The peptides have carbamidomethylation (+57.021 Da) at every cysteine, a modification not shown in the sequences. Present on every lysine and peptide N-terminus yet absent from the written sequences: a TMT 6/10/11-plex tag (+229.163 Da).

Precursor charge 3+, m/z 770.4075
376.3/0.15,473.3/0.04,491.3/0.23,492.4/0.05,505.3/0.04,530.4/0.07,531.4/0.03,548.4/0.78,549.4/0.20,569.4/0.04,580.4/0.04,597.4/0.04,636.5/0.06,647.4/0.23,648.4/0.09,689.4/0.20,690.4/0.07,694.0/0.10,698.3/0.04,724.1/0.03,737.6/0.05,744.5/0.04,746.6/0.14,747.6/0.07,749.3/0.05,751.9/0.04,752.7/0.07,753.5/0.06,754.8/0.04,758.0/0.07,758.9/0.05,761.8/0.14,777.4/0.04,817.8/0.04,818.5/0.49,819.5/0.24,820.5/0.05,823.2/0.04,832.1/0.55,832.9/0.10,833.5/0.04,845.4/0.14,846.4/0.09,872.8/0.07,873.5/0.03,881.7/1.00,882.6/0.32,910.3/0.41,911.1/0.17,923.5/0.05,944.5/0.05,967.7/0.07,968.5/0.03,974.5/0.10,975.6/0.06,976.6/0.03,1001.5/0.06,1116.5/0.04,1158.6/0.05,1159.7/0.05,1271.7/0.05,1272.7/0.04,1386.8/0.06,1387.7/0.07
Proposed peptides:
1) FQALEPNELDFEVGDK 0.99
Elemental formula: C99[13C]8H163N21[15N]2O33
Error: +0.6 ppm
Share of listed intensity explained: 68%
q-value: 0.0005
Protein: Dynamin-binding protein (DNMBP, Q6XZF7)
Protein's organism: Homo sapiens
Precursor neutral mass: 2308.201 Da
Residues whose order the peaks leave open: F1-Q2, A3-L4, P6-E8, F11-E12
Fragment assignments: 881.7: b13^2, 548.4: y3, 832.1: b12^2, 818.5: b5, 910.3: b14^2, 819.5: b5+i, 647.4: y4, 491.3: y2, 689.4: b4, 549.4: y3+i, 376.3: y1, 746.6: y11^2, 694.0: b10^2, 648.4: y4+i, 690.4: b4+i, 530.4: y3-H2O, 636.5: b9^2, 1386.8: b10, 1158.6: b8, 492.4: y2+i, 923.5: y6, 1271.7: b9, 1159.7: b8+i, 473.3: y2-H2O, 1272.7: b9+i, 505.3: b2

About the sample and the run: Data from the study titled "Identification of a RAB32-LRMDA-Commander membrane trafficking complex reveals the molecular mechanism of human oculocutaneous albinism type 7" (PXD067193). Sample organism: Homo sapiens. Sample conditions: material: GFP-trap pulldown from cultured cells; treatment: GFP-trap pull-down; method: TMT 10plex, high-pH fractionated, SPS-MS3, Proteome Discoverer result file. Protein cleavage by trypsin. For these spectra the fragmentation method was CID. Fragments were measured at unit resolution, so match them within 0.5 m/z.